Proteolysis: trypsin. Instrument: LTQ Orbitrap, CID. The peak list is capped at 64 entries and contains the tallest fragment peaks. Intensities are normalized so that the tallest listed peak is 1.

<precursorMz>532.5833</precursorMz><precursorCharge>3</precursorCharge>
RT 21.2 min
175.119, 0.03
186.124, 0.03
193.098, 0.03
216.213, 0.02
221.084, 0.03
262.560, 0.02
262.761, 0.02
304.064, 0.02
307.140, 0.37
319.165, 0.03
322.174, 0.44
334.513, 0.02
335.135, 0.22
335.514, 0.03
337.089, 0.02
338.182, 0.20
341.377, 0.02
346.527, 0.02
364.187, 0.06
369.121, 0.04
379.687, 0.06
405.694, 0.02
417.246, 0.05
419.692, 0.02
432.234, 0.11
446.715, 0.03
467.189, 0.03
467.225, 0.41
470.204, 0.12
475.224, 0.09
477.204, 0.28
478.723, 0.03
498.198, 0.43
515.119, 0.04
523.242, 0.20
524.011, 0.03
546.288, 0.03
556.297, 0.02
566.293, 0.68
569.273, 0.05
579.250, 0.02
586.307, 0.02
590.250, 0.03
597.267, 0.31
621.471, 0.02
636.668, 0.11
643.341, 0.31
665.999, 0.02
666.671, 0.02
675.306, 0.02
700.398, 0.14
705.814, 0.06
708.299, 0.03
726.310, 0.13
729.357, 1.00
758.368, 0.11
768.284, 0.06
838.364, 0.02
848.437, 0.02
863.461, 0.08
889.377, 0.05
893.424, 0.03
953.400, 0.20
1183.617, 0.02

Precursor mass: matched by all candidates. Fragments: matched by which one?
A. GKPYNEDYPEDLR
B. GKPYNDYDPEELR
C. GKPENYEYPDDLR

Chosen: B (GKPYNDYDPEELR). The number of matched b and y ions is 4 for A, 14 for B and 4 for C.

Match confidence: very high
Annotated peaks:
y_1+: 175.119
b_2+: 186.124
y_5++: 322.174
y_6++: 379.687
y_3+: 417.246
b_7++: 419.692
b_8++: 477.204
y_4+: 546.288
b_10++: 590.250
y_5+: 643.341
b_6+: 675.306
y_11++: 705.814
y_6+: 758.368
internal PYNDYD: 768.284
b_8+: 953.400